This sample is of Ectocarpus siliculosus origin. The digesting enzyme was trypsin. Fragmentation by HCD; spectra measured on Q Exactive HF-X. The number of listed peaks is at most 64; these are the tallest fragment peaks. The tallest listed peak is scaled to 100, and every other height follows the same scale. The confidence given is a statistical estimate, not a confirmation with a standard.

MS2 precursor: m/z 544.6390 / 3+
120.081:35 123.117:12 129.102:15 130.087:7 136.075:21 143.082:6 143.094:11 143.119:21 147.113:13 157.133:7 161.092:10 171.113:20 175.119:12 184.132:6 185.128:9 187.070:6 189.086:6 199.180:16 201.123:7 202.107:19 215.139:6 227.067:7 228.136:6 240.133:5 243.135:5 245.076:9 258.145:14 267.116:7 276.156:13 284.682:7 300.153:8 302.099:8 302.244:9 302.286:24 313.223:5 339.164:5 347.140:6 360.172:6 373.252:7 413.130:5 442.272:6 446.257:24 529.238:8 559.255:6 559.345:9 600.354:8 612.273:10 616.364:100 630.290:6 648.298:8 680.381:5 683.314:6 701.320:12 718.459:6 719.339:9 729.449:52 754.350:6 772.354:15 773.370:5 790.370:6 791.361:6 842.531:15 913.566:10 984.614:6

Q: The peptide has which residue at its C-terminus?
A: Lysine, written K.

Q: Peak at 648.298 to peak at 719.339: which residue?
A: The two peaks differ by 71.041; this matches alanine (A), residue mass 71.037.

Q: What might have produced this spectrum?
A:
1) TSIGSMAAALIGLGLEK | 0.99

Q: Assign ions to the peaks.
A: y6 = 616.364 | y7 = 729.449 | y4 = 446.257 | internal IG-CO = 143.119 | internal IG = 171.113 | b9-H2O = 772.354 | y8 = 842.531 | y1-H2O = 129.102 | y2-H2O = 258.145 | y2 = 276.156 | y1 = 147.113 | b8-H2O = 701.320 | y9 = 913.566 | a2 = 161.092 | b8 = 719.339 | y5 = 559.345 | internal AL = 185.128 | b7 = 648.298 | internal GLE = 300.153 | y1-NH3 = 130.087 | internal AL-CO = 157.133 | internal SI = 201.123 | y10 = 984.614 | b2 = 189.086 | b9 = 790.370 | b7-H2O = 630.290 | b6-H2O = 559.255 | internal AA = 143.082 | internal LE-CO = 215.139 | internal GSMA = 347.140 | internal LE = 243.135

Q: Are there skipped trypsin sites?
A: Missed cleavages: none.